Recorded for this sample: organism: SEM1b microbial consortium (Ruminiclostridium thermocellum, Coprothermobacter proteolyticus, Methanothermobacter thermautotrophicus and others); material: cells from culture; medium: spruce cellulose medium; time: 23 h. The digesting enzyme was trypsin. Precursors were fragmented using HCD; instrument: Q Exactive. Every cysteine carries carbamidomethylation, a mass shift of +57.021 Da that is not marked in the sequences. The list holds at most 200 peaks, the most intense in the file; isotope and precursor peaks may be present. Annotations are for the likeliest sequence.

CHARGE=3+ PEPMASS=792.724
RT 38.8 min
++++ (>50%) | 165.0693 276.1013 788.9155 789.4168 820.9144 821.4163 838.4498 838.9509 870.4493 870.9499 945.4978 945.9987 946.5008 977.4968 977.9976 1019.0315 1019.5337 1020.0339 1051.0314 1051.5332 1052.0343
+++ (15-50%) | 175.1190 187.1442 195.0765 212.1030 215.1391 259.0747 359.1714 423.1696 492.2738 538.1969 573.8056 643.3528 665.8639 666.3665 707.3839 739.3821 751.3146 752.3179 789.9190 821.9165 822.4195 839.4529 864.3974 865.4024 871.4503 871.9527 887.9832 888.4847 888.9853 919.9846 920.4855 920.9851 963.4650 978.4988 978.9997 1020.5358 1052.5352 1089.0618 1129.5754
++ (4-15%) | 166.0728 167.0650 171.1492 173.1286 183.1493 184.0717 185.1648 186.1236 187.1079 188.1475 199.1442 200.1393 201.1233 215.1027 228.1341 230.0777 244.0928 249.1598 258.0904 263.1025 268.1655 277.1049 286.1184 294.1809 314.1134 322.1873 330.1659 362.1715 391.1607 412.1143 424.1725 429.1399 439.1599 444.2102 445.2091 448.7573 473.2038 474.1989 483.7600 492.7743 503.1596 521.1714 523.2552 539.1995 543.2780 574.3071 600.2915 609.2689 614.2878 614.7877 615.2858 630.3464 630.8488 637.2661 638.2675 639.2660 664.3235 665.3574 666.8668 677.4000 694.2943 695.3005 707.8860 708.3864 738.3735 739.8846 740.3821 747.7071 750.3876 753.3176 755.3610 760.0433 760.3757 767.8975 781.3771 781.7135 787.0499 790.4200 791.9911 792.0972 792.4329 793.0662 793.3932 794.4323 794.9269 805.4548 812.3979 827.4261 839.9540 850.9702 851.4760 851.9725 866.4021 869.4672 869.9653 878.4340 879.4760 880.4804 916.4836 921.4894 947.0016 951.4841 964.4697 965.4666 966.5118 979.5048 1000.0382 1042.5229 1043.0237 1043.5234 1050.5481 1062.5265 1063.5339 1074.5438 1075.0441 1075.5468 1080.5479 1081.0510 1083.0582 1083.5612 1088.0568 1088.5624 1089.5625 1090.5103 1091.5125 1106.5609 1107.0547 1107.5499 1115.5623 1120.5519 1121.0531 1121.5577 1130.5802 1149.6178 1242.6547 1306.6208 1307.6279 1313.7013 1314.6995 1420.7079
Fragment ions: y1 175.1190; y7 643.3528; y9^2+ 448.7573; y10^2+ 492.2738; y11^2+ 573.8056; y12^2+ 630.3464; y13^2+ 665.8639; y14^2+ 739.3821; y15^2+ 820.9144; y16^2+ 870.4493; y17^2+ 919.9846; y18^2+ 977.4968; y19^2+ 1051.0314; b2 276.1013; b3 423.1696; b4 538.1969; b5 637.2661; y9-NH3 879.4760; y10-NH3 966.5118; y10-NH3^2+ 483.7600; y11-NH3 1129.5754; y12-NH3 1242.6547; y13-NH3 1313.7013; y14-CH4SO^2+ 707.3839; y15-CH4SO^2+ 788.9155; y15-NH3^2+ 812.3979; y16-CH4SO^2+ 838.4498; y17-CH4SO^2+ 887.9832; y18-CH4SO^2+ 945.4978; y19-CH4SO^2+ 1019.0315; y19-NH3^2+ 1042.5229; b2-CH4SO 212.1030; b2-H2O 258.0904; b2-NH3 259.0747; b3-CH4SO 359.1714; b4-CH4SO 474.1989; b4-NH3 521.1714; a5 609.2689; prec-NH3^3+ 787.0499; int(FDV) 362.1715; int(QFD) 391.1607; b2 M+1 277.1049; b3 M+1 424.1725; y10^2+ M+1 492.7743; b4 M+1 539.1995; y11^2+ M+1 574.3071; y12^2+ M+1 630.8488; b5 M+1 638.2675; y13^2+ M+1 666.3665; y13^2+ M+2 666.8668; y14-CH4SO^2+ M+1 707.8860; y14-CH4SO^2+ M+2 708.3864; y14^2+ M+1 739.8846; y14^2+ M+2 740.3821; y15-CH4SO^2+ M+1 789.4168; y15-CH4SO^2+ M+2 789.9190; y15-CH4SO^2+ M+3 790.4200; y15^2+ M+1 821.4163; y15^2+ M+2 821.9165; y15^2+ M+3 822.4195; y16-CH4SO^2+ M+1 838.9509; y16-CH4SO^2+ M+2 839.4529; y16-CH4SO^2+ M+3 839.9540; y16^2+ M+1 870.9499; y16^2+ M+2 871.4503; y16^2+ M+3 871.9527; y9-NH3 M+1 880.4804; y17-CH4SO^2+ M+1 888.4847; y17-CH4SO^2+ M+2 888.9853; y17^2+ M+1 920.4855; y17^2+ M+2 920.9851; y17^2+ M+3 921.4894; y18-CH4SO^2+ M+1 945.9987; y18-CH4SO^2+ M+2 946.5008; y18-CH4SO^2+ M+3 947.0016; y18^2+ M+1 977.9976; y18^2+ M+2 978.4988; y18^2+ M+3 978.9997; y19-CH4SO^2+ M+1 1019.5337; y19-CH4SO^2+ M+2 1020.0339; y19-CH4SO^2+ M+3 1020.5358; y19-NH3^2+ M+1 1043.0237; y19-NH3^2+ M+2 1043.5234; y19^2+ M+1 1051.5332; y19^2+ M+2 1052.0343; y19^2+ M+3 1052.5352; y11-NH3 M+1 1130.5802; y13-NH3 M+1 1314.6995
Putative IDs:
1. M[+15.9949]QFDVVYM[+15.9949]AIYSPRPGTAAAR [99%]
Modified residues: oxidation on M1 and oxidation on M8
Bond coverage: 13 of 20
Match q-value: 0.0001